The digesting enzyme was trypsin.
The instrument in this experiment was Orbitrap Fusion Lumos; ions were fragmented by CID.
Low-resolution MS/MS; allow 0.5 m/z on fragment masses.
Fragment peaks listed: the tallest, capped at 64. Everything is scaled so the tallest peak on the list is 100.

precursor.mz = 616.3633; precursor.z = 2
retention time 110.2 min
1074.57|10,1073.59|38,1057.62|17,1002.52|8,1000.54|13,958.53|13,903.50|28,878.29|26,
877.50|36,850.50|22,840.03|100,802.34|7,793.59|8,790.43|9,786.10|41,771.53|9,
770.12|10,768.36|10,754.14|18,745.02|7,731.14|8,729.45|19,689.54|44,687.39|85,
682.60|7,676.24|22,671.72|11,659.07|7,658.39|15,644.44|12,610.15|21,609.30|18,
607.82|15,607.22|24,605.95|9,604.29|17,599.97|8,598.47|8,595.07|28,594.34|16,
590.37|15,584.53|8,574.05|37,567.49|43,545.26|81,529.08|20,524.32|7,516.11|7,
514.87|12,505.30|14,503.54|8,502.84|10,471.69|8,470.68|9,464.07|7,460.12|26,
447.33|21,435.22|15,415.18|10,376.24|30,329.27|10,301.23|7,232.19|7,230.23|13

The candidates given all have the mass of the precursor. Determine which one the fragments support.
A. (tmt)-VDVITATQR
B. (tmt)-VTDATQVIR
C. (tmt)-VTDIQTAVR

C: (tmt)-VTDIQTAVR.

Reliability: 99%
Peaks accounted for: 301.23 (a1), 329.27 (b1), 545.26 (b3), 607.22 (parent-H2O 2+), 658.39 (b4), 687.39 (y6), 768.36 (b5-H2O), 802.34 (y7), 903.50 (y8), 958.53 (b7), 1057.62 (b8)